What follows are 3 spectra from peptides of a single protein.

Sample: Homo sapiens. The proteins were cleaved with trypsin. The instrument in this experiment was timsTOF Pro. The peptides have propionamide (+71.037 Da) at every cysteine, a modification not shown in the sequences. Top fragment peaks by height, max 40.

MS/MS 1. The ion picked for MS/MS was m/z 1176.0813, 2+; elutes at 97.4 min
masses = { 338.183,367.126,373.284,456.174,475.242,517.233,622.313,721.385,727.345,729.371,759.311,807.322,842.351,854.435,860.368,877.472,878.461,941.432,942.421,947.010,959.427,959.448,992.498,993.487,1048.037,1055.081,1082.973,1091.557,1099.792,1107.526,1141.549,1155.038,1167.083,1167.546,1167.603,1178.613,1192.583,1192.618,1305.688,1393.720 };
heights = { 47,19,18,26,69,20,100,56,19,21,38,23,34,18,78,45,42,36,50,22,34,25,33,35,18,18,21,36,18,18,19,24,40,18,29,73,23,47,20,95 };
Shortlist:
* GIEDTQDTVSLTVDGVVFHYR: 99%
Ions assigned:
mz,ion
338.183,y2+
475.242,y3+
622.313,y4+
721.385,y5+
877.472,y7+
992.498,y8+
1091.557,y9+
1192.618,y10+
1305.688,y11+
854.435,y15++
759.311,b7+
860.368,b8+
959.427,b9+
842.351,b8-H2O+
941.432,b9-H2O+
942.421,b9-NH3+
1141.549,b11-H2O+
1167.083,precursor-H2O++

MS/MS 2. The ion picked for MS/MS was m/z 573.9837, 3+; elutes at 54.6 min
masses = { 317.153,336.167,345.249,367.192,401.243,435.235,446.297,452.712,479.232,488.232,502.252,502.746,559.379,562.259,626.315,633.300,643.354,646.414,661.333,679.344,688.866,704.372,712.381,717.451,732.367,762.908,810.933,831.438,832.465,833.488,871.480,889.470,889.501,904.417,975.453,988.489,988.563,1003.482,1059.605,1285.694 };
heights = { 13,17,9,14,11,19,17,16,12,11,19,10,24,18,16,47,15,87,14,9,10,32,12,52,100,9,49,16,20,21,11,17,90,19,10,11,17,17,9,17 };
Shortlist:
* VPTHPEAVGDASLTVVK: 99%
Ions assigned:
mz,ion
345.249,y3+
446.297,y4+
559.379,y5+
646.414,y6+
717.451,y7+
832.465,y8+
889.501,y9+
988.563,y10+
1059.605,y11+
1285.694,y13+
643.354,y13++
810.933,y16++
435.235,b4+
661.333,b6+
732.367,b7+
831.438,b8+
1003.482,b10+
502.252,b10++
871.480,y9-H2O+
679.344,b14-H2O++
704.372,a7+
336.167,int PTH
562.259,int PTHPE
633.300,int PTHPEA

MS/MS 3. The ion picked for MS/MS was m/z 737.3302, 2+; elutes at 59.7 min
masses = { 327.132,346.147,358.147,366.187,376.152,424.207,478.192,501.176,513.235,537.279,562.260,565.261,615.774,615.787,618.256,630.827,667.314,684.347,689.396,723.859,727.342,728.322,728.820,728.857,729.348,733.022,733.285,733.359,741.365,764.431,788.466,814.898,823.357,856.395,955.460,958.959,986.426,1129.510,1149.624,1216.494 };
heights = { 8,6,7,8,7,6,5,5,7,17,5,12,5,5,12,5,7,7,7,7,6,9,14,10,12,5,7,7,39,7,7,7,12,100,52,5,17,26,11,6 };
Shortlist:
* N[+0.9840]GATCVDGFNTFR: 98%
Ions assigned:
mz,ion
537.279,y4+
684.347,y5+
741.365,y6+
856.395,y7+
955.460,y8+
1129.510,y9+
565.261,y9++
615.787,y10++
618.256,b6+
733.285,b7+
667.314,y5-NH3+
327.132,b4-H2O+
501.176,b5-H2O+
728.322,precursor-H2O++
728.820,precursor-NH3++

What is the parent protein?
Versican core protein (VCAN, P13611).